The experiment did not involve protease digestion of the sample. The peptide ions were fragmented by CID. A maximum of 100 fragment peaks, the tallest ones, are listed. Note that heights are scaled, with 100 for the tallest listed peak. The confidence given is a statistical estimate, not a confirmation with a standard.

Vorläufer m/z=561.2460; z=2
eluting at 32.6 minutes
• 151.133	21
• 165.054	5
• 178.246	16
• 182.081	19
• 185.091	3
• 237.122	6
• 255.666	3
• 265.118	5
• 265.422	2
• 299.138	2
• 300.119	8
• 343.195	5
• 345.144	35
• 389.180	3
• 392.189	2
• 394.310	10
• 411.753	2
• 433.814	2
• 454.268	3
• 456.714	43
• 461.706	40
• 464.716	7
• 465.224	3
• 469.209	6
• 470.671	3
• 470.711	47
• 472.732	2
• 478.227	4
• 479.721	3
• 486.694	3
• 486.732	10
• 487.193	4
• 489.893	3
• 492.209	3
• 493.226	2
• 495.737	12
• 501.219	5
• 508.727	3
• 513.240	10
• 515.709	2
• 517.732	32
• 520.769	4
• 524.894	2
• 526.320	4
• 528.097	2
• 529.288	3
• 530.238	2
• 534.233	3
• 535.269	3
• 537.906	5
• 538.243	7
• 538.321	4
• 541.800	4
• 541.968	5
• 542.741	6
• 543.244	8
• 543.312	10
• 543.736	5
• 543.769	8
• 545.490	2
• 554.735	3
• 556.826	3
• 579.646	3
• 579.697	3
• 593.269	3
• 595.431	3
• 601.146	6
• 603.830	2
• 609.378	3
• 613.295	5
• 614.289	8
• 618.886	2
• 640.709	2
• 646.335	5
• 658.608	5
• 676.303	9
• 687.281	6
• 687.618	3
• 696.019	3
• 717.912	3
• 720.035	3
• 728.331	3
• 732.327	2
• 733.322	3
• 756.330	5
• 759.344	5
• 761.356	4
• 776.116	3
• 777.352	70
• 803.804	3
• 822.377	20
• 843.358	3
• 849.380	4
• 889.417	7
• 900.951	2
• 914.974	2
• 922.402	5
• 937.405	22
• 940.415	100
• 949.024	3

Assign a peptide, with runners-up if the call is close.
SPDGRTYYY, 99%

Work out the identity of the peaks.
182.081 = y1; 345.144 = y2; 822.377 = y6; 937.405 = y7; 469.209 = y7++; 517.732 = y8++; 185.091 = b2; 300.119 = b3; 513.240 = b5; 614.289 = b6; 777.352 = b7; 389.180 = b7++; 940.415 = b8; 470.711 = b8++; 508.727 = y8-H2O++; 299.138 = b6-NH3++; 759.344 = b7-H2O; 922.402 = b8-H2O; 461.706 = b8-H2O++; 237.122 = int(TY-CO); 265.118 = int(TY)

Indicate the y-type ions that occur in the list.
y1, y2, y6, y7 and y8.